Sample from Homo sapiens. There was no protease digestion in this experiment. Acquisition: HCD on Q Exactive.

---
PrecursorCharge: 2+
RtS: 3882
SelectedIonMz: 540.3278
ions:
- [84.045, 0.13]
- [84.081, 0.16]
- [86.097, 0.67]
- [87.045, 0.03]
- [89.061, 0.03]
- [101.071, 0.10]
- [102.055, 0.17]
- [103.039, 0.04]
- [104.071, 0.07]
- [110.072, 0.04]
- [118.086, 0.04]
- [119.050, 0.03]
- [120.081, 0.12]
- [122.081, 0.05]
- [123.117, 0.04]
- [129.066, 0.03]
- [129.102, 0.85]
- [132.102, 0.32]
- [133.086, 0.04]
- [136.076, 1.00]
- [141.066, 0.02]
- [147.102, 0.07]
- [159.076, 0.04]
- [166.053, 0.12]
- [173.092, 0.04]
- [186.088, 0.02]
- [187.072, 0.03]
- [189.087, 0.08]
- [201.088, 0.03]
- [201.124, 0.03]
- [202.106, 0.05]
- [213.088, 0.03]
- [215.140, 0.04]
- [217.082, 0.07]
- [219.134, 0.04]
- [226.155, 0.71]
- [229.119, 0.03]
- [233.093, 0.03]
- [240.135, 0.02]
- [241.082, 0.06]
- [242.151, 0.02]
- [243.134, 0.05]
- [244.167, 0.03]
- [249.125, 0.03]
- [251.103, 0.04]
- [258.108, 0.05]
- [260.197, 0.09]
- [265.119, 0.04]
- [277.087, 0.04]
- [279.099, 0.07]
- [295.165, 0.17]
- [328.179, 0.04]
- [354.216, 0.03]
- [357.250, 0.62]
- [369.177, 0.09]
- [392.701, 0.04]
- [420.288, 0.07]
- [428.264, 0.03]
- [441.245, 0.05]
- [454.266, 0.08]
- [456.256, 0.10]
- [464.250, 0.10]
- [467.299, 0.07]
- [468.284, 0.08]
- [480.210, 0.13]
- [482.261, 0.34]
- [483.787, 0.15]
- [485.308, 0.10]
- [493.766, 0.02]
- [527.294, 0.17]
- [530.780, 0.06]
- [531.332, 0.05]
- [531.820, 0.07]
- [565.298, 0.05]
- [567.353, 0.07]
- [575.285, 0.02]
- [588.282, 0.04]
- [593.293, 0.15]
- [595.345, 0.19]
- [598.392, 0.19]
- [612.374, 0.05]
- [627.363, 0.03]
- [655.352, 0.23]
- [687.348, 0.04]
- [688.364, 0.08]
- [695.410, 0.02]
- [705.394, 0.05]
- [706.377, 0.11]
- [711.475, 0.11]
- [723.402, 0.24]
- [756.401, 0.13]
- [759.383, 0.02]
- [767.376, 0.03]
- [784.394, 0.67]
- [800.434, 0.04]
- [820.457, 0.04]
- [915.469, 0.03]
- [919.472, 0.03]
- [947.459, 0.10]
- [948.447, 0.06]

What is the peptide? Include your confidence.
* (-17.03)-QEKILQPKL, 0.99

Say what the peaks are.
mz,ion
86.10,imm. L/I
357.25,y3
482.26,b4
132.10,y1
723.40,b6
595.35,b5
598.39,y5
102.06,imm. E
84.08,imm. K-NH3
84.05,a1
706.38,b6-NH3
711.48,y6
485.31,y4
464.25,b4-H2O
101.07,imm. Q
369.18,b3
260.20,y2
454.27,a4
468.28,y4-NH3
420.29,y7++
567.35,a5
467.30,y4-H2O
241.08,b2
705.39,b6-H2O
820.46,b7
213.09,a2
354.22,internal-QPK
695.41,a6